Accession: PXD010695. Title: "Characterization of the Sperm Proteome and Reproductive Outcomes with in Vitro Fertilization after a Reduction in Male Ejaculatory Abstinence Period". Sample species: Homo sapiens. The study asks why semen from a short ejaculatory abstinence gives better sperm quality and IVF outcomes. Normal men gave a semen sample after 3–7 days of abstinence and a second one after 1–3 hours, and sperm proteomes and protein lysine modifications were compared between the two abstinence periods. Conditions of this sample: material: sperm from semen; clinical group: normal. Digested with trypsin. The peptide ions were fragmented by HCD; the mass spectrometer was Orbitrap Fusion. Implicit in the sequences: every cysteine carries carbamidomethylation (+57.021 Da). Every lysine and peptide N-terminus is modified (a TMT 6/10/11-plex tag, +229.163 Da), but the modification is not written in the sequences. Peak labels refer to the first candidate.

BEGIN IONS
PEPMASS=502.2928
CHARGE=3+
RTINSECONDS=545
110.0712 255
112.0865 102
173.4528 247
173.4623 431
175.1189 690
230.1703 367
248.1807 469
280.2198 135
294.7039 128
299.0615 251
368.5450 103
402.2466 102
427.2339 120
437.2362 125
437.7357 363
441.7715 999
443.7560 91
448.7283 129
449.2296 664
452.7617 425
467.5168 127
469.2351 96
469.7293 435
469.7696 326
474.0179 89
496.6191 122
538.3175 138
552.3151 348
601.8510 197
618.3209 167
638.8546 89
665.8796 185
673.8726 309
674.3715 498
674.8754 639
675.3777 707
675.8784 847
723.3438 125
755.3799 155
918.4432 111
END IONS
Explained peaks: 175.1189 -> y1 +R; 402.2466 -> y3 +VQ; 618.3209 -> y5 +SE; 755.3799 -> y6 +H; 918.4432 -> y7 +Y; 552.3151 -> b5(2+); 601.8510 -> b6(2+) +V; 665.8796 -> b7(2+) +Q; 496.6191 -> parent-NH3(3+); 110.0712 -> immonium H; 112.0865 -> immonium R-NH3; 230.1703 -> tag ion
Proposed sequence: KYHSEVQR
Probability correct: 0.99
PTMs: only the fixed ones | Molecular formula: C61[13C]8H111N17[15N]2O18 | Share of listed intensity explained: 24% | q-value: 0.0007 | Species: Homo sapiens | Precursor neutral mass: 1503.857 Da